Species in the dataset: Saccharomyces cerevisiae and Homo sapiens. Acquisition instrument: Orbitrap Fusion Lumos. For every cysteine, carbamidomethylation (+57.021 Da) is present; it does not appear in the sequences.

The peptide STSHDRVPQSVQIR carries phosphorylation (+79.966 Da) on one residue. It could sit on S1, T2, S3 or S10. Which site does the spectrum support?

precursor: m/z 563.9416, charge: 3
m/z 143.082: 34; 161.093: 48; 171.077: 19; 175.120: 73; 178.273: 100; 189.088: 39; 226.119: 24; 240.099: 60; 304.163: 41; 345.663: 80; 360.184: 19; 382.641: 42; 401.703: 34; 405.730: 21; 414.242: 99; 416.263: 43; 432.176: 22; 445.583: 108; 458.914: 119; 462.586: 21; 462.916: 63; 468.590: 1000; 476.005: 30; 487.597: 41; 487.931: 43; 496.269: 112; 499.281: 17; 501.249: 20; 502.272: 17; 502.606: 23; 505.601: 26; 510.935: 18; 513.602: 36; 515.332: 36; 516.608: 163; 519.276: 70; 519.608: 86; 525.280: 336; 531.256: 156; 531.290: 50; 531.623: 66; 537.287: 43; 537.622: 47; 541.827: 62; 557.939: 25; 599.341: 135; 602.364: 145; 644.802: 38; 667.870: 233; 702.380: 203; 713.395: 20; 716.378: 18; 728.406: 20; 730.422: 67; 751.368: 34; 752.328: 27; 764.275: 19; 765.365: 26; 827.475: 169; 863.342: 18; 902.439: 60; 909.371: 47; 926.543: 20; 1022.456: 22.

When tested against b2 at 189.088 and y12++ at 751.368, the placement at S3 holds and the placement at T2 does not. The modification must be on S3, not on S1, to fit b2 at 189.088 and y12++ at 751.368. What is seen for y5 at 602.364, y11++ at 667.870 and y7 at 827.475 fits S3 and does not fit S10. Result: site S3, STS[Phospho]HDRVPQSVQIR.

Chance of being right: 98%
Peak annotations: y1 (175.120) | y3 (416.263) | y4 (515.332) | y5 (602.364) | y6 (730.422) | y7 (827.475) | y7++ (414.242) | y8 (926.543) | y9++ (541.827) | y10++ (599.341) | y11++ (667.870) | y11+++ (445.583) | y12++ (751.368) | y12+++ (501.249) | b2 (189.088) | b6 (764.275) | b6++ (382.641) | b7 (863.342) | b7++ (432.176) | y6-NH3 (713.395) | y7-NH3++ (405.730) | y12-H3PO4++ (702.380) | b2-H2O (171.077) | b7-H3PO4 (765.365) | a2 (161.093) | parent-H2O+++ (557.939)